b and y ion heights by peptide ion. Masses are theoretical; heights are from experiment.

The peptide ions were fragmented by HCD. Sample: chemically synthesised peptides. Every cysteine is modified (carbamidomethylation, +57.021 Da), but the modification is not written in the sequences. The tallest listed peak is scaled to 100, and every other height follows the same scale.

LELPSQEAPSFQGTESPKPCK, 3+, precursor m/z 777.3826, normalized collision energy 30
(147.113 : 8) <y1>
(243.134 : 100) <b2>
(307.143 : 3) <y2>
(356.218 : 12) <b3>
(358.692 : 3) <y6^2+>
(404.196 : 30) <y3>
(453.271 : 3) <b4>
(502.247 : 3) <y9^2+>
(566.277 : 7) <y10^2+>
(629.344 : 12) <y5>
(716.376 : 15) <y6>
(731.853 : 35) <y13^2+>
(767.372 : 18) <y14^2+>
(831.893 : 8) <y15^2+>
(845.419 : 12) <y7>
(895.923 : 7) <y16^2+>
(939.439 : 12) <y17^2+>
(946.466 : 7) <y8>
(987.965 : 39) <y18^2+>
(1003.488 : 19) <y9>
(1044.507 : 8) <y19^2+>
(1131.546 : 7) <y10>
(1462.699 : 22) <y13>

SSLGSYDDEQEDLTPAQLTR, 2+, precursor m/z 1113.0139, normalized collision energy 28
(175.071 : 1) <b2>
(175.119 : 5) <y1>
(276.167 : 9) <y2>
(288.155 : 1) <b3>
(345.177 : 3) <b4>
(389.251 : 11) <y3>
(432.209 : 2) <b5>
(517.309 : 7) <y4>
(588.346 : 3) <y5>
(595.272 : 1) <b6>
(685.399 : 100) <y6>
(710.299 : 3) <b7>
(786.447 : 30) <y7>
(825.326 : 2) <b8>
(897.413 : 1) <y15^2+>
(899.531 : 10) <y8>
(954.369 : 2) <b9>
(969.440 : 1) <y17^2+>
(1014.558 : 14) <y9>
(1025.982 : 2) <y18^2+>
(1082.427 : 2) <b10>
(1143.600 : 12) <y10>
(1211.470 : 2) <b11>
(1271.659 : 8) <y11>
(1326.497 : 3) <b12>
(1400.702 : 5) <y12>
(1439.581 : 2) <b13>
(1515.729 : 5) <y13>
(1540.629 : 3) <b14>
(1630.755 : 7) <y14>
(1793.819 : 3) <y15>
(1880.851 : 1) <y16>
(1937.872 : 1) <y17>

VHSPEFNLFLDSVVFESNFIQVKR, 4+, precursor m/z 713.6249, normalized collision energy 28
(175.119 : 9) <y1>
(237.135 : 5) <b2>
(303.214 : 5) <y2>
(324.167 : 7) <b3>
(406.190 : 18) <b7^2+>
(462.732 : 34) <b8^2+>
(496.288 : 8) <y8^2+>
(530.341 : 9) <y4>
(536.267 : 16) <b9^2+>
(550.262 : 14) <b5>
(560.809 : 7) <y9^2+>
(592.809 : 9) <b10^2+>
(634.343 : 38) <y10^2+>
(681.042 : 6) <y17^3+>
(683.878 : 62) <y11^2+>
(697.330 : 11) <b6>
(733.412 : 14) <y12^2+>
(776.928 : 32) <y13^2+>
(811.373 : 60) <b7>
(834.441 : 100) <y14^2+>
(890.983 : 100) <y15^2+>
(924.457 : 52) <b8>
(964.517 : 51) <y16^2+>
(991.568 : 15) <y8>
(1021.060 : 12) <y17^2+>
(1071.526 : 20) <b9>
(1120.611 : 8) <y9>
(1267.679 : 11) <y10>
(1366.748 : 6) <y11>

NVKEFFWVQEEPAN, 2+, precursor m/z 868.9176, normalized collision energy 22
(133.061 : 3) <y1>
(204.098 : 4) <y2>
(214.119 : 3) <b2>
(301.151 : 100) <y3>
(342.214 : 1) <b3>
(430.193 : 9) <y4>
(471.256 : 4) <b4>
(476.240 : 1) <b7^2+>
(525.774 : 1) <b8^2+>
(559.236 : 5) <y5>
(589.803 : 2) <b9^2+>
(618.325 : 8) <b5>
(654.325 : 4) <b10^2+>
(687.294 : 22) <y6>
(718.846 : 5) <b11^2+>
(762.362 : 2) <y12^2+>
(765.393 : 14) <b6>
(767.372 : 4) <b12^2+>
(786.363 : 11) <y7>
(802.891 : 6) <b13^2+>
(811.896 : 1) <y13^2+>
(951.472 : 13) <b7>
(972.442 : 9) <y8>
(1050.541 : 26) <b8>
(1119.510 : 3) <y9>
(1178.599 : 7) <b9>
(1266.579 : 1) <y10>
(1307.642 : 7) <b10>
(1395.622 : 1) <y11>
(1436.684 : 36) <b11>
(1523.717 : 1) <y12>
(1604.774 : 1) <b13>